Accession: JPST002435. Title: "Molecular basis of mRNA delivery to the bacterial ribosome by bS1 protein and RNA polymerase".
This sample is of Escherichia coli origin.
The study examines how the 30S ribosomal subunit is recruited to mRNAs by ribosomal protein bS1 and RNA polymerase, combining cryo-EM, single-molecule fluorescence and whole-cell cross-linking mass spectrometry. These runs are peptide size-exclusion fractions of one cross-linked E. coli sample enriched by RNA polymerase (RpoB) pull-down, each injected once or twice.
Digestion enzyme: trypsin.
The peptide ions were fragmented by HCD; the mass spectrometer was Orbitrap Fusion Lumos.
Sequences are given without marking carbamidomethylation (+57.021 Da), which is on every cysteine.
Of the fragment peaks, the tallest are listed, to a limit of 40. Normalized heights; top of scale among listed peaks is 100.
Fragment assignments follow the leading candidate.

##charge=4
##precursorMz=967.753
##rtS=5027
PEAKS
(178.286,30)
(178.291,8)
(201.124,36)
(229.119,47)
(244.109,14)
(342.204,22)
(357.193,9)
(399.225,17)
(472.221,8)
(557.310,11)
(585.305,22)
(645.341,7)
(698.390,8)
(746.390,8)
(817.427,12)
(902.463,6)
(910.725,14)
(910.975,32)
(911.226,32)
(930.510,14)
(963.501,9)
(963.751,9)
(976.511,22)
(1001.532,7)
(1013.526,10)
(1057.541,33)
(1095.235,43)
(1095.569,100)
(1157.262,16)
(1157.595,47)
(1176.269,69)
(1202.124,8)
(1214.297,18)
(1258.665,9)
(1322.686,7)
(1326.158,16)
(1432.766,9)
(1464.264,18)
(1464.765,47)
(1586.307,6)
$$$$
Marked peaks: 645.341 = y7+; 746.390 = y8+; 817.427 = y9+; 930.510 = y10+; 1322.686 = y25++; 1464.264 = y28++; 976.511 = y28+++; 1057.541 = y30+++; 1095.235 = y31+++; 1157.262 = y32+++; 1176.269 = y33+++; 910.725 = y34++++; 229.119 = b2+; 342.204 = b3+; 399.225 = b4+; 585.305 = b5+; 698.390 = b6+; 201.124 = a2+; 557.310 = a5+; 963.501 = prec-NH3++++; 244.109 = int(GW); 357.193 = int(IGW); 472.221 = int(GWID); 910.975 = y34++++ M+1; 911.226 = y34++++ M+2; 963.751 = prec-NH3++++ M+1; 1095.569 = y31+++ M+1; 1157.595 = y32+++ M+1; 1464.765 = y28++ M+1
Assignment: DLIGWIDQPSVELSNALM[Oxidation]HHPDINLILATGGPGMVK
P(correct): 0.90
Other candidates: none in contention
Mods: oxidation on M18; Chemical formula: C172H275N45O52S2; Calculated mass: 3866.9699 Da; Matched intensity: 85%; Protein match: Bifunctional aldehyde-alcohol dehydrogenase AdhE (adhE, P0A9Q8); Taxon: Escherichia coli